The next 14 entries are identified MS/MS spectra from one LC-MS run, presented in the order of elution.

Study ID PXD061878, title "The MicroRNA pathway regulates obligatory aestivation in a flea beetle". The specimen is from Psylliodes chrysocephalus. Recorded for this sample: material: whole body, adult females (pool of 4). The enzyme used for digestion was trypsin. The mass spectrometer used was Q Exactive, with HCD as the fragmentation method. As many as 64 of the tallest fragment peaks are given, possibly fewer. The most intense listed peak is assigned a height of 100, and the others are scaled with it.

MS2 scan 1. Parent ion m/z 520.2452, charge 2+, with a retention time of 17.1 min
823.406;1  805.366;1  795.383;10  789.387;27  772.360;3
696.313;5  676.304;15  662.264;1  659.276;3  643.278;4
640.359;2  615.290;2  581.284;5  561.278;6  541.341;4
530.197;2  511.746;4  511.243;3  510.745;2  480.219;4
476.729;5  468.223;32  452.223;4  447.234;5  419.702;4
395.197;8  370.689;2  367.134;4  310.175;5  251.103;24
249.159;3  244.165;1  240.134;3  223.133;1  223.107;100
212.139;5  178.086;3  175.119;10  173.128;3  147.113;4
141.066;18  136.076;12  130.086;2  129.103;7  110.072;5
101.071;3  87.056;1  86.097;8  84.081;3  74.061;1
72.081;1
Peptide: SYLDNHYK, probability 0.99
PTMs: none
Theoretical neutral mass: 1038.4771 Da
Intensity explained: 67%
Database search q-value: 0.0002
Source protein: Mitochondrial-processing peptidase subunit beta (PSYICH_LOCUS8300, A0A9P0CSJ0)
Interpreted peaks:
| m/z | ion |
|---|---|
| 147.113 | y1 |
| 310.175 | y2 |
| 447.234 | y3 |
| 561.278 | y4 |
| 676.304 | y5 |
| 789.387 | y6 |
| 395.197 | y6^2+ |
| 476.729 | y7^2+ |
| 251.103 | b2 |
| 129.103 | y1-H2O |
| 130.086 | y1-NH3 |
| 659.276 | y5-NH3 |
| 772.360 | y6-NH3 |
| 223.107 | a2 |
| 511.243 | parent-H2O^2+ |
| 367.134 | DNH internal |
| 480.219 | LDNH internal |
| 530.197 | DNHY internal |
| 84.081 | K-NH3 immonium |
| 86.097 | L/I immonium |
| 87.056 | N immonium |
| 110.072 | H immonium |
| 136.076 | Y immonium |
| 511.746 | parent-H2O^2+ 13C |

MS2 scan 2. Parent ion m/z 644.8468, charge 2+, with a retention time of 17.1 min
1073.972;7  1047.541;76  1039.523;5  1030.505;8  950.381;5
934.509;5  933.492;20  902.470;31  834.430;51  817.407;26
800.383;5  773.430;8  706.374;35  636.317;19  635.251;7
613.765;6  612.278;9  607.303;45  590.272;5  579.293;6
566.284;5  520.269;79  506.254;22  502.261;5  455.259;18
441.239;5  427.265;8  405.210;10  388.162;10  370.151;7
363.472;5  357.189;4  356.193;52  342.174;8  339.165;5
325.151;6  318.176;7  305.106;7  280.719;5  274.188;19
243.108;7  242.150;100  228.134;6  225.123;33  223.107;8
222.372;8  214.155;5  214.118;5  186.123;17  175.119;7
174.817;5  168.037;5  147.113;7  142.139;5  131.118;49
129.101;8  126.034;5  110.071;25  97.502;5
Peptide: LQNVQVTTSNGK, probability 0.99
PTMs: none
Theoretical neutral mass: 1287.6783 Da
Intensity explained: 61%
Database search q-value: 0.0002
Source protein: Apolipophorin (PSYICH_LOCUS3168, A0A9P0CET2)
Interpreted peaks:
| m/z | ion |
|---|---|
| 147.113 | y1 |
| 318.176 | y3 |
| 405.210 | y4 |
| 506.254 | y5 |
| 607.303 | y6 |
| 706.374 | y7 |
| 834.430 | y8 |
| 933.492 | y9 |
| 1047.541 | y10 |
| 242.150 | b2 |
| 356.193 | b3 |
| 455.259 | b4 |
| 129.101 | y1-H2O |
| 186.123 | y2-H2O |
| 590.272 | y6-NH3 |
| 817.407 | y8-NH3 |
| 1030.505 | y10-NH3 |
| 579.293 | y11-H2O^2+ |
| 225.123 | b2-NH3 |
| 339.165 | b3-NH3 |
| 566.284 | b5-NH3 |
| 214.155 | a2 |
| 427.265 | a4 |
| 214.118 | NV internal |
| 228.134 | VQ internal |
| 243.108 | QN internal |
| 342.174 | QNV internal |

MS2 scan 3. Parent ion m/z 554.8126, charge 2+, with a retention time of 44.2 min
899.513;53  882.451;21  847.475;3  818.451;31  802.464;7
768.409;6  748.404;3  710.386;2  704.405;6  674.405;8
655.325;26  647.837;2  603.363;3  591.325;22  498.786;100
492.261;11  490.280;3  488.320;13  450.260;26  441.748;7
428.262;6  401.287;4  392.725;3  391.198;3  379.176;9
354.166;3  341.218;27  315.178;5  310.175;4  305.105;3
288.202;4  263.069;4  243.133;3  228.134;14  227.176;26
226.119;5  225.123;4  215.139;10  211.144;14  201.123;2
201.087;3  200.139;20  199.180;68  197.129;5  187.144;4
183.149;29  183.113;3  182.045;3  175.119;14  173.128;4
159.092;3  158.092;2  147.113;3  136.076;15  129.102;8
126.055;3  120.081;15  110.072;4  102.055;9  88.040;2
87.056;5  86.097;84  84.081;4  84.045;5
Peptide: LINIYLGM(ox)R, probability 0.99
PTMs: oxidation on M8
Theoretical neutral mass: 1107.6111 Da
Intensity explained: 47%
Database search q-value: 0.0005
Interpreted peaks:
| m/z | ion |
|---|---|
| 175.119 | y1 |
| 379.176 | y3 |
| 492.261 | y4 |
| 655.325 | y5 |
| 768.409 | y6 |
| 882.451 | y7 |
| 227.176 | b2 |
| 341.218 | b3 |
| 158.092 | y1-NH3 |
| 315.178 | y3-CH4SO |
| 428.262 | y4-CH4SO |
| 591.325 | y5-CH4SO |
| 704.405 | y6-CH4SO |
| 818.451 | y7-CH4SO |
| 199.180 | a2 |
| 391.198 | NIY internal |
| 86.097 | L/I immonium |
| 87.056 | N immonium |
| 136.076 | Y immonium |

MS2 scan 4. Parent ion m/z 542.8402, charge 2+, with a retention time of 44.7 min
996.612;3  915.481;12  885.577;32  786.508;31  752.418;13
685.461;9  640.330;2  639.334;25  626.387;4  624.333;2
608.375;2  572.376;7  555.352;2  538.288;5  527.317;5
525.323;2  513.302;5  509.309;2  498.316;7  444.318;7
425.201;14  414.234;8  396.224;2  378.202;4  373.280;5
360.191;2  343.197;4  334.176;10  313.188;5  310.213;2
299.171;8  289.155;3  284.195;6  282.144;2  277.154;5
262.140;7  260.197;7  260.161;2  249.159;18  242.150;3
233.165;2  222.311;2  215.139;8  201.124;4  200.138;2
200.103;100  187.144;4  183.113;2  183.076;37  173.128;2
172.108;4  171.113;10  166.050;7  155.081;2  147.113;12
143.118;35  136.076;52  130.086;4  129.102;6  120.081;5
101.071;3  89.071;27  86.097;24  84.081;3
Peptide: AQVTLQAILK, probability 0.99
PTMs: none
Theoretical neutral mass: 1083.6652 Da
Intensity explained: 55%
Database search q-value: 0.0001
Source protein: Phosphoglycerate mutase (PSYICH_LOCUS4495, A0A9P0CMQ4)
Interpreted peaks:
| m/z | ion |
|---|---|
| 147.113 | y1 |
| 260.197 | y2 |
| 373.280 | y3 |
| 444.318 | y4 |
| 572.376 | y5 |
| 685.461 | y6 |
| 786.508 | y7 |
| 885.577 | y8 |
| 200.103 | b2 |
| 299.171 | b3 |
| 513.302 | b5 |
| 129.102 | y1-H2O |
| 130.086 | y1-NH3 |
| 555.352 | y5-NH3 |
| 996.612 | y9-NH3 |
| 498.316 | y9-H2O^2+ |
| 183.076 | b2-NH3 |
| 282.144 | b3-NH3 |
| 624.333 | b6-NH3 |
| 172.108 | a2 |
| 173.128 | VT-CO internal |
| 183.113 | VT-H2O internal |
| 187.144 | TL-CO internal |
| 201.124 | VT internal |
| 215.139 | TL internal |
| 242.150 | LQ internal |
| 313.188 | LQA internal |
| 343.197 | TLQ internal |
| 414.234 | TLQA internal |
| 84.081 | K-NH3 immonium |
| 86.097 | L/I immonium |
| 101.071 | Q immonium |
Apparently also in the isolation window: GLYITIYDK (2+), giving b2 171.113, y2 262.140, b3 334.176, y3 425.201, y4 538.288, y5 639.334, y6 752.418, y7 915.481

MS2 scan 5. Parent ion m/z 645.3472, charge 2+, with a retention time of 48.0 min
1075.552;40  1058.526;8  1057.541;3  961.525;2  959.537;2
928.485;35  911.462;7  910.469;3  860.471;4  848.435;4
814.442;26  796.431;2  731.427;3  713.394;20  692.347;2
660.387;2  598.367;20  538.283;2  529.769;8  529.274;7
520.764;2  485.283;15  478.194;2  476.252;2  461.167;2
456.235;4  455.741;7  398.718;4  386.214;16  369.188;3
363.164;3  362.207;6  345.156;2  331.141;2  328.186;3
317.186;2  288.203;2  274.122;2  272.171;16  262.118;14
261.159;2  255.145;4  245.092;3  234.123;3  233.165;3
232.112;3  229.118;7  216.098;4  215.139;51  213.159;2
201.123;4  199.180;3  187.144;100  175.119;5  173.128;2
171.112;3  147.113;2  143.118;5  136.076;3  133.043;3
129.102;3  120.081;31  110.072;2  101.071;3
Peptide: TLFNTDLVNPR, probability 0.99
PTMs: none
Theoretical neutral mass: 1288.6776 Da
Intensity explained: 88%
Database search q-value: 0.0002
Source protein: Nidogen (PSYICH_LOCUS5710, A0A9P0GBN4)
Interpreted peaks:
| m/z | ion |
|---|---|
| 175.119 | y1 |
| 272.171 | y2 |
| 386.214 | y3 |
| 485.283 | y4 |
| 598.367 | y5 |
| 713.394 | y6 |
| 814.442 | y7 |
| 928.485 | y8 |
| 1075.552 | y9 |
| 538.283 | y9^2+ |
| 215.139 | b2 |
| 362.207 | b3 |
| 476.252 | b4 |
| 255.145 | y2-NH3 |
| 369.188 | y3-NH3 |
| 796.431 | y7-H2O |
| 398.718 | y7-H2O^2+ |
| 910.469 | y8-H2O |
| 911.462 | y8-NH3 |
| 455.741 | y8-H2O^2+ |
| 456.235 | y8-NH3^2+ |
| 1057.541 | y9-H2O |
| 1058.526 | y9-NH3 |
| 529.274 | y9-H2O^2+ |
| 529.769 | y9-NH3^2+ |
| 187.144 | a2 |
| 201.123 | DL-CO internal |
| 213.159 | LV internal |
| 216.098 | NT internal |
| 229.118 | DL internal |
| 233.165 | LF-CO internal |
| 234.123 | FN-CO internal |
| 261.159 | LF internal |
| 262.118 | FN internal |
| 328.186 | DLV internal |
| 345.156 | FNT-H2O internal |
| 363.164 | FNT internal |
| 478.194 | FNTD internal |
| 120.081 | F immonium |
Apparently also in the isolation window: AVC(cam)VEAGMIALR (2+), giving b2 171.112, y2 288.203, b3 331.141, y6 660.387, y7 731.427, y8 860.471, y9 959.537

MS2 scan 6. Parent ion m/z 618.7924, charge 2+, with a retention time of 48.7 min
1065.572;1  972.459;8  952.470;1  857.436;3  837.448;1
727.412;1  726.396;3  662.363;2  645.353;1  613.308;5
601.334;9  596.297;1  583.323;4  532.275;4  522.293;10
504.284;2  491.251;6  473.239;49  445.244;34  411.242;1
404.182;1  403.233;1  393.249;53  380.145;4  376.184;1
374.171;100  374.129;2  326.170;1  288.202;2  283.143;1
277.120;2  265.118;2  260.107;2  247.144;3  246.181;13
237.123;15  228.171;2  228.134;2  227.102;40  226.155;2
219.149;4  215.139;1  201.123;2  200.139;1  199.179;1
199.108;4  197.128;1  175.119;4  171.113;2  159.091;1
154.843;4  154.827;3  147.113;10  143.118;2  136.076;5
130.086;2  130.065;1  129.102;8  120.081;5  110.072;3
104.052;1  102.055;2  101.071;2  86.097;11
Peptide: TYDMIYQFR, probability 0.90
PTMs: none
Theoretical neutral mass: 1235.5645 Da
Intensity explained: 14%
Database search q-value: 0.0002
Source protein: alpha-glucosidase (PSYICH_LOCUS2102, A0A9P0CI95)
Interpreted peaks:
| m/z | ion |
|---|---|
| 175.119 | y1 |
| 613.308 | y4 |
| 726.396 | y5 |
| 857.436 | y6 |
| 972.459 | y7 |
| 265.118 | b2 |
| 380.145 | b3 |
| 237.123 | a2 |
| 86.097 | L/I immonium |
| 101.071 | Q immonium |
| 104.052 | M immonium |
| 120.081 | F immonium |
| 136.076 | Y immonium |

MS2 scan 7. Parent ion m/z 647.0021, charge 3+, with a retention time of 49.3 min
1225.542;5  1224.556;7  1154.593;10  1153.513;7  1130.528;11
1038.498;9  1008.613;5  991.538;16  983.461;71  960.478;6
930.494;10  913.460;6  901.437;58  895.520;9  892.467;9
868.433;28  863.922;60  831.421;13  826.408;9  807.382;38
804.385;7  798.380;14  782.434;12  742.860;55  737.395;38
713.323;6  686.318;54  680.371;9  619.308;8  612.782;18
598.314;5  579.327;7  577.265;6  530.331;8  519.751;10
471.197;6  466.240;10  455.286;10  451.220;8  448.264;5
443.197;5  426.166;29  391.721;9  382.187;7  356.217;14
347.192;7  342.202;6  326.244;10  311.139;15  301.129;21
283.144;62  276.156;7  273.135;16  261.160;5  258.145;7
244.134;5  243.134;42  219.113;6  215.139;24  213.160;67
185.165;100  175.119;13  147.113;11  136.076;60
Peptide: LVIEIFADHPGQSGGAAEK, probability 0.99
PTMs: none
Theoretical neutral mass: 1937.9847 Da
Intensity explained: 56%
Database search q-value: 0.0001
Source protein: Myosin heavy chain, muscle (PSYICH_LOCUS1747, A0A9P0CBR1)
Interpreted peaks:
| m/z | ion |
|---|---|
| 147.113 | y1 |
| 276.156 | y2 |
| 347.192 | y3 |
| 619.308 | y7 |
| 804.385 | y9 |
| 901.437 | y10 |
| 451.220 | y10^2+ |
| 1038.498 | y11 |
| 519.751 | y11^2+ |
| 1153.513 | y12 |
| 577.265 | y12^2+ |
| 1224.556 | y13 |
| 612.782 | y13^2+ |
| 686.318 | y14^2+ |
| 742.860 | y15^2+ |
| 807.382 | y16^2+ |
| 863.922 | y17^2+ |
| 913.460 | y18^2+ |
| 213.160 | b2 |
| 326.244 | b3 |
| 455.286 | b4 |
| 258.145 | y2-H2O |
| 798.380 | y16-H2O^2+ |
| 185.165 | a2 |
| 215.139 | IE-CO internal |
| 219.113 | FA internal |
| 243.134 | IE internal |
| 261.160 | IF internal |
| 342.202 | VIE internal |
| 356.217 | IEI internal |
| 471.197 | FADH internal |

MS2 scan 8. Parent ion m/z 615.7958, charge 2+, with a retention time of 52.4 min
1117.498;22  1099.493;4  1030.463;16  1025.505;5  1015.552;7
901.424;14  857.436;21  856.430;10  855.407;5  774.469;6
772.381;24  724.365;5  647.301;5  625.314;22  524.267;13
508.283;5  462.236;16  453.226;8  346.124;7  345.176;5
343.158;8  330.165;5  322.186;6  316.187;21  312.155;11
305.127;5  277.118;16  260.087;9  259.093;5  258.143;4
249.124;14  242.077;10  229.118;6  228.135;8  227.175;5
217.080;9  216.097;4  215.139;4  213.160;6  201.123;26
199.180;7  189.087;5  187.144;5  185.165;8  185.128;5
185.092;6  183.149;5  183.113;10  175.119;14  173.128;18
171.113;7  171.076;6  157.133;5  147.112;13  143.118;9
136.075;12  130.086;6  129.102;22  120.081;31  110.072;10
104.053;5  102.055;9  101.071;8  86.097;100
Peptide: FEVMYVPSMK, probability 0.98
PTMs: none
Theoretical neutral mass: 1229.5825 Da
Intensity explained: 21%
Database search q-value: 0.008
Source protein: K Homology domain-containing protein (PSYICH_LOCUS2350, A0A9P0G7W7)
Interpreted peaks:
| m/z | ion |
|---|---|
| 147.112 | y1 |
| 462.236 | y4 |
| 724.365 | y6 |
| 855.407 | y7 |
| 277.118 | b2 |
| 129.102 | y1-H2O |
| 130.086 | y1-NH3 |
| 249.124 | a2 |
| 102.055 | E immonium |
| 104.053 | M immonium |
| 120.081 | F immonium |
| 136.075 | Y immonium |

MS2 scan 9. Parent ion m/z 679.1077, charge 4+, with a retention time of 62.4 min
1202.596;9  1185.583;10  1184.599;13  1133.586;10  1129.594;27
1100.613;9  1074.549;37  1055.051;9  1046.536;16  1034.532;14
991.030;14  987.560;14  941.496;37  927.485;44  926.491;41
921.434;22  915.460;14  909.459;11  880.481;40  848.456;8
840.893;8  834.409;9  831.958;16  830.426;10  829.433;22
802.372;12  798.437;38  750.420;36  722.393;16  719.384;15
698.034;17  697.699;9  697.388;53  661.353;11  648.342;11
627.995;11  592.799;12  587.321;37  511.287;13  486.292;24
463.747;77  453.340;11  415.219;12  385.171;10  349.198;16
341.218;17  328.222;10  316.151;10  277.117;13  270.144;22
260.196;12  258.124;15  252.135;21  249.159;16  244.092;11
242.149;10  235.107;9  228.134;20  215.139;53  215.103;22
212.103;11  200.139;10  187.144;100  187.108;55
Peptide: TIIAMENDKIPATLQFETPNPEIK, probability 0.90
PTMs: none
Theoretical neutral mass: 2712.4044 Da
Intensity explained: 39%
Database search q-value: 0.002
Source protein: Uncharacterized protein (PSYICH_LOCUS14928, A0A9P0GMS7)
Interpreted peaks:
| m/z | ion |
|---|---|
| 260.196 | y2 |
| 486.292 | y4 |
| 697.388 | y6 |
| 349.198 | y6^2+ |
| 798.437 | y7 |
| 927.485 | y8 |
| 1074.549 | y9 |
| 1202.596 | y10 |
| 215.139 | b2 |
| 328.222 | b3 |
| 1129.594 | b10 |
| 909.459 | y8-H2O |
| 1184.599 | y10-H2O |
| 1185.583 | y10-NH3 |
| 592.799 | y10-H2O^2+ |
| 187.144 | a2 |
| 252.135 | PAT-H2O internal |
| 270.144 | PAT internal |
| 511.287 | PATLQ internal |

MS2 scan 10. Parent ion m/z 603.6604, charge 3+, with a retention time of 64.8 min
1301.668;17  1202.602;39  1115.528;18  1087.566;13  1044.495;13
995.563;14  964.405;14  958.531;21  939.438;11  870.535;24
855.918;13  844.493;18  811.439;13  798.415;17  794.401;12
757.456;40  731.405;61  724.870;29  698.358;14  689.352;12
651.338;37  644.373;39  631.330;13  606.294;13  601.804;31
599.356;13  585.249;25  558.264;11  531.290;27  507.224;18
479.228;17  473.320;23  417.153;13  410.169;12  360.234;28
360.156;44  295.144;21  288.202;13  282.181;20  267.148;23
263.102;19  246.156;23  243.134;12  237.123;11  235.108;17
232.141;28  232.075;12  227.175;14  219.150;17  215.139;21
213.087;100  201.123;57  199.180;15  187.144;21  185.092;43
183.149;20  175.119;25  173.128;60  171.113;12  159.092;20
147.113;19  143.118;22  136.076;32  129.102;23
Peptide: AC(cam)ANPAPGSIILLENLR, probability 0.99
PTMs: carbamidomethylation on C2
Theoretical neutral mass: 1807.9615 Da
Intensity explained: 15%
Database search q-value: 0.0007
Source protein: Phosphoglycerate kinase (PSYICH_LOCUS6511, A0A9P0CTV7)
Interpreted peaks:
| m/z | ion |
|---|---|
| 175.119 | y1 |
| 288.202 | y2 |
| 531.290 | y4 |
| 644.373 | y5 |
| 757.456 | y6 |
| 870.535 | y7 |
| 232.075 | b2 |
| 417.153 | b4 |
| 585.249 | b6 |
| 939.438 | b10 |

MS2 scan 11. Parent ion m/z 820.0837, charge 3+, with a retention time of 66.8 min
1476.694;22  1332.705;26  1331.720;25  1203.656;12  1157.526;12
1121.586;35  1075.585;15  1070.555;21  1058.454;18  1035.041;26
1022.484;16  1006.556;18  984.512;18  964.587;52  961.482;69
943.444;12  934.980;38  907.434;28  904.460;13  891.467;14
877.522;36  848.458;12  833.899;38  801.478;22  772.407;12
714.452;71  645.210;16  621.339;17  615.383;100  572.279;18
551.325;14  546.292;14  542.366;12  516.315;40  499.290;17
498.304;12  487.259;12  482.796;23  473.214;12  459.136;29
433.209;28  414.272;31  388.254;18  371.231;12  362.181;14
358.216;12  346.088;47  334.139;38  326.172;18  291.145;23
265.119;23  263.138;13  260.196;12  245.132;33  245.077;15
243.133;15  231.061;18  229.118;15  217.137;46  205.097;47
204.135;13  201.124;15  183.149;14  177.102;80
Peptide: GGGFATVSSAYKEQLNNLMTTLR, probability 0.90
PTMs: none
Theoretical neutral mass: 2457.2322 Da
Intensity explained: 14%
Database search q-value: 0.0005
Source protein: Myosin heavy chain, muscle (PSYICH_LOCUS1747, A0A9P0CBR1)
Interpreted peaks:
| m/z | ion |
|---|---|
| 621.339 | y5 |
| 848.458 | y7 |
| 1075.585 | y9 |
| 1203.656 | y10 |
| 1332.705 | y11 |
| 891.467 | y15^2+ |
| 934.980 | y16^2+ |
| 984.512 | y17^2+ |
| 1035.041 | y18^2+ |
| 1070.555 | y19^2+ |
| 473.214 | b6-H2O |
| 572.279 | b7-H2O |

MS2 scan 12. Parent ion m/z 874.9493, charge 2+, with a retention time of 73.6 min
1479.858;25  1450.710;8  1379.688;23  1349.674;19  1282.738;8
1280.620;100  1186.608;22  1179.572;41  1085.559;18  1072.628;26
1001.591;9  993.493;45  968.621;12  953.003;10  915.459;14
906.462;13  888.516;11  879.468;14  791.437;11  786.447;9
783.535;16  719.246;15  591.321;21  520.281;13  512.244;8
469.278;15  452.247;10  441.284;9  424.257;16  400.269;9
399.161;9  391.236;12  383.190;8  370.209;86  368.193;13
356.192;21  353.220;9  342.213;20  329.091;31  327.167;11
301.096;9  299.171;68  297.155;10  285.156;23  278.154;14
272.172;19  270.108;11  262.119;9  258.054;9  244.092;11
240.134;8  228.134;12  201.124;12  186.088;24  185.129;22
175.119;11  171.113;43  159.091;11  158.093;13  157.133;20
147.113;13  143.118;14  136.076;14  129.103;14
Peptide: ALNAVTWSDTVAEIMK, probability 0.99
PTMs: none
Theoretical neutral mass: 1747.8815 Da
Intensity explained: 60%
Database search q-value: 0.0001
Source protein: COP9 signalosome complex subunit 8 (PSYICH_LOCUS15068, A0A9P0GLM5)
Interpreted peaks:
| m/z | ion |
|---|---|
| 147.113 | y1 |
| 278.154 | y2 |
| 391.236 | y3 |
| 520.281 | y4 |
| 591.321 | y5 |
| 791.437 | y7 |
| 906.462 | y8 |
| 993.493 | y9 |
| 1179.572 | y10 |
| 1280.620 | y11 |
| 1379.688 | y12 |
| 185.129 | b2 |
| 299.171 | b3 |
| 370.209 | b4 |
| 469.278 | b5 |
| 129.103 | y1-H2O |
| 452.247 | b5-NH3 |
| 157.133 | a2 |
| 342.213 | a4 |
| 441.284 | a5 |
| 143.118 | AV-CO internal |
| 158.093 | NA-CO internal |
| 171.113 | AV internal |
| 186.088 | NA internal |
| 201.124 | VT internal |
| 228.134 | LN internal |
| 285.156 | NAV internal |
| 159.091 | W immonium |

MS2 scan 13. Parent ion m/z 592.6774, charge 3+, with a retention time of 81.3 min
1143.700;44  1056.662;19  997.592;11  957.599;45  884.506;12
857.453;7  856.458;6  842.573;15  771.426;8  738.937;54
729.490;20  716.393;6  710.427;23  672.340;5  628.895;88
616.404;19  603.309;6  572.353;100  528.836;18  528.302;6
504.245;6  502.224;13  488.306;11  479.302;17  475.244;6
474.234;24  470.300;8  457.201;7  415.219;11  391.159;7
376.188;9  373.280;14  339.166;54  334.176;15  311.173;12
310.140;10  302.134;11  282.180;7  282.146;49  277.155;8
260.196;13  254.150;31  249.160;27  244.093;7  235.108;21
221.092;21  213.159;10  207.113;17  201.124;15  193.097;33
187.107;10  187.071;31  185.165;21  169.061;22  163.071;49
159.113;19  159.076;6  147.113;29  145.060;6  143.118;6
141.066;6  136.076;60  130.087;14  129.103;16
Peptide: EGLGYISVDLLKDILK, probability 0.99
PTMs: none
Theoretical neutral mass: 1775.0081 Da
Intensity explained: 75%
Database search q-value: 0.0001
Source protein: EF-hand domain-containing protein (PSYICH_LOCUS10773, A0A9P0D503)
Interpreted peaks:
| m/z | ion |
|---|---|
| 147.113 | y1 |
| 260.196 | y2 |
| 373.280 | y3 |
| 488.306 | y4 |
| 616.404 | y5 |
| 729.490 | y6 |
| 842.573 | y7 |
| 957.599 | y8 |
| 479.302 | y8^2+ |
| 1056.662 | y9 |
| 528.836 | y9^2+ |
| 1143.700 | y10 |
| 572.353 | y10^2+ |
| 628.895 | y11^2+ |
| 710.427 | y12^2+ |
| 738.937 | y13^2+ |
| 187.071 | b2 |
| 129.103 | y1-H2O |
| 130.087 | y1-NH3 |
| 470.300 | y4-H2O |
| 169.061 | b2-H2O |
| 282.146 | b3-H2O |
| 339.166 | b4-H2O |
| 502.224 | b5-H2O |
| 159.076 | a2 |
| 159.113 | SV-CO internal |
| 187.107 | SV internal |
| 193.097 | GY-CO internal |
| 201.124 | IS internal |
| 221.092 | GY internal |
| 249.160 | YI-CO internal |
| 277.155 | YI internal |
| 302.134 | SVD internal |
| 334.176 | LGY internal |
| 415.219 | ISVD internal |
| 136.076 | Y immonium |

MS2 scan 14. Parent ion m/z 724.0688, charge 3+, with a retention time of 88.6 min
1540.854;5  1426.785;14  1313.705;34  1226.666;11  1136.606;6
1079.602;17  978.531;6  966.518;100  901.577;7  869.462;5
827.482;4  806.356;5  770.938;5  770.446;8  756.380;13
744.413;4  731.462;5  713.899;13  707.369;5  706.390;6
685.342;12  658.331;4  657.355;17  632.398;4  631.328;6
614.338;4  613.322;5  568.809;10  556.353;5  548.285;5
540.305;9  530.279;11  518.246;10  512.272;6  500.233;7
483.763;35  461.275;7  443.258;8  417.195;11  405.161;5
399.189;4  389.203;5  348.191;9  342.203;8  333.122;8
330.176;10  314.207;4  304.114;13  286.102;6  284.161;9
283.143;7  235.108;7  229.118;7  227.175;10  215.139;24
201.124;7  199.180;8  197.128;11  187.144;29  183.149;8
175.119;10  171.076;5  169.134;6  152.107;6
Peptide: LTSTDILISFLPLAHMLER, probability 0.99
PTMs: none
Theoretical neutral mass: 2169.1868 Da
Intensity explained: 78%
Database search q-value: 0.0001
Source protein: Long-chain-fatty-acid--CoA ligase (PSYICH_LOCUS9766, A0A9P0D4G9)
Interpreted peaks:
| m/z | ion |
|---|---|
| 175.119 | y1 |
| 548.285 | y4 |
| 685.342 | y5 |
| 756.380 | y6 |
| 869.462 | y7 |
| 966.518 | y8 |
| 483.763 | y8^2+ |
| 1079.602 | y9 |
| 540.305 | y9^2+ |
| 1226.666 | y10 |
| 1313.705 | y11 |
| 657.355 | y11^2+ |
| 1426.785 | y12 |
| 713.899 | y12^2+ |
| 770.446 | y13^2+ |
| 978.531 | y17^2+ |
| 215.139 | b2 |
| 518.246 | b5 |
| 631.328 | b6 |
| 744.413 | b7 |
| 530.279 | y4-H2O |
| 197.128 | b2-H2O |
| 284.161 | b3-H2O |
| 500.233 | b5-H2O |
| 613.322 | b6-H2O |
| 187.144 | a2 |
| 199.180 | IL-CO internal |
| 201.124 | IS internal |
| 227.175 | IL internal |
| 229.118 | DI internal |
| 235.108 | SF internal |
| 286.102 | STD-H2O internal |
| 304.114 | STD internal |
| 314.207 | LIS internal |
| 342.203 | DIL internal |
| 348.191 | ISF internal |
| 405.161 | TSTD internal |
| 417.195 | STDI internal |
| 461.275 | LISF internal |